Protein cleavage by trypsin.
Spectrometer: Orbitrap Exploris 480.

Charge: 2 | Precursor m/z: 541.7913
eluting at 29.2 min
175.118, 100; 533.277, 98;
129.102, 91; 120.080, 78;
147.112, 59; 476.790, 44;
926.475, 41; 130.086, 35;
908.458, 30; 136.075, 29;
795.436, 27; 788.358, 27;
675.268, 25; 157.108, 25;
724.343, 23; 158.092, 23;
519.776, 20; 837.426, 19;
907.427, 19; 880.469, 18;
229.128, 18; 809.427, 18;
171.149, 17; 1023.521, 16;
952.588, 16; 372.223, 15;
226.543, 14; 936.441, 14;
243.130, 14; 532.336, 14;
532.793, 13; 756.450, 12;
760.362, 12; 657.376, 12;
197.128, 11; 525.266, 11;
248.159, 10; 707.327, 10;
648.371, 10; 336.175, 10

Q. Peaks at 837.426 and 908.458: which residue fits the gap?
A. Delta = 71.032; match: alanine (A) (residue mass 71.037).

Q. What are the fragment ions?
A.
  175.118 y1
  648.371 y6
  795.436 y7
  926.475 y8
  724.343 b6
  837.426 b7
  908.458 b8
  157.108 y1-H2O
  158.092 y1-NH3
  229.128 y2-NH3
  809.427 a7
  880.469 a8
  533.277 prec-NH3++
  120.080 immonium F

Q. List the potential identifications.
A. RMFTTSIAR [0.99]

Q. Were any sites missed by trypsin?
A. After R1; 1 in total.